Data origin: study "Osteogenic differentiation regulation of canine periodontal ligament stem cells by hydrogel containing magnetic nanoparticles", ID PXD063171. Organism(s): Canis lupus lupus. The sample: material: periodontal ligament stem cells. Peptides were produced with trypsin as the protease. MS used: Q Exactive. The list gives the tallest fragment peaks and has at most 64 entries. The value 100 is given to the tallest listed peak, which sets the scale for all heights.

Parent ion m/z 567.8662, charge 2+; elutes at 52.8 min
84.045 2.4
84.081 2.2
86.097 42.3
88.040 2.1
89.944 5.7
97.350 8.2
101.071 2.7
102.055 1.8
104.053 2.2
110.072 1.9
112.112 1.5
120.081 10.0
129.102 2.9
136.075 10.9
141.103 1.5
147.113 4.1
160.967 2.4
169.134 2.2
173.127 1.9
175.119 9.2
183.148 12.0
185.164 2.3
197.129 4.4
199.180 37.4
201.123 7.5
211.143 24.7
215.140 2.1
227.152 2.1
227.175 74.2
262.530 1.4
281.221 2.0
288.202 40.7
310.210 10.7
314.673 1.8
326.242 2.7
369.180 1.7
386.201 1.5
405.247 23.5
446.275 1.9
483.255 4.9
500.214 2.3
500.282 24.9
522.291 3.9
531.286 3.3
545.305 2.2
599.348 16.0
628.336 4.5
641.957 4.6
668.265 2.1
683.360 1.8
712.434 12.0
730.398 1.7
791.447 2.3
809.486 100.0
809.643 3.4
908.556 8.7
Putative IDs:
1. LLVPLVPDLR (prob. 0.99)
Modified residues: none | Monoisotopic mass: 1133.7172 Da | Error: +0.5 ppm | Bonds covered: 7 of 9 | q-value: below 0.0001 | Residues whose order the peaks leave open: P7-D8
Peak assignments:
y1 175.119
y2 288.202
y4 500.282
y5 599.348
y6 712.434
y7 809.486
y7^2 405.247
y8 908.556
b2 227.175
b3 326.242
y3-NH3 386.201
y4-NH3 483.255
a2 199.180
int. VP-CO 169.134
int. PL-CO 183.148
int. VP 197.129
int. PL 211.143
int. LVP 310.210
int. PLVPD 522.291
imm(L/I) 86.097
imm(D) 88.040